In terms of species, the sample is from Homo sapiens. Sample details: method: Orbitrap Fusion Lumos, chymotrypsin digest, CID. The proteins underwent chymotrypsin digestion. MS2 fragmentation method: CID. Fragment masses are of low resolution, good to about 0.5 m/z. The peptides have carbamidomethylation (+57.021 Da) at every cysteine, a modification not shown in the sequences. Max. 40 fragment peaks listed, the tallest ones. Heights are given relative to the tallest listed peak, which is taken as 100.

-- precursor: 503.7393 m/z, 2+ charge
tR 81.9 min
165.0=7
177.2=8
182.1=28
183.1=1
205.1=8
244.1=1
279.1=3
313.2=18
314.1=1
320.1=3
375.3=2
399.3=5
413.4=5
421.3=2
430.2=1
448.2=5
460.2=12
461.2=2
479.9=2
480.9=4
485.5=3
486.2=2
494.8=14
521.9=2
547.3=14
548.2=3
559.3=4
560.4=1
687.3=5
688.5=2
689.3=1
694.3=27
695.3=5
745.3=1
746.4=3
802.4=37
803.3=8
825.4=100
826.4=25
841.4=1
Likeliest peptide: GFDKVFMY
Chance of being right: 99%
Also possible: n/a
Mods: none; Monoisotopic mass: 1005.4630 Da; Bonds covered: 6 of 7; Source protein: Uromodulin (UMOD, P07911); Observed mass: 1005.464 Da
Fragment matches: y1-NH3+ = 165.0; a2+ = 177.2; y1+ = 182.1; b2+ = 205.1; y2+ = 313.2; b3+ = 320.1; b7++ = 413.4; b4-H2O+ = 430.2; b4+ = 448.2; y3+ = 460.2; y3+ isotope = 461.2; prec-H2O++ = 494.8; b5+ = 547.3; b5+ isotope = 548.2; y4+ = 559.3; y4+ isotope = 560.4; y5+ = 687.3; y5+ isotope = 688.5; b6+ = 694.3; b6+ isotope = 695.3; y6+ = 802.4; y6+ isotope = 803.3; b7+ = 825.4; b7+ isotope = 826.4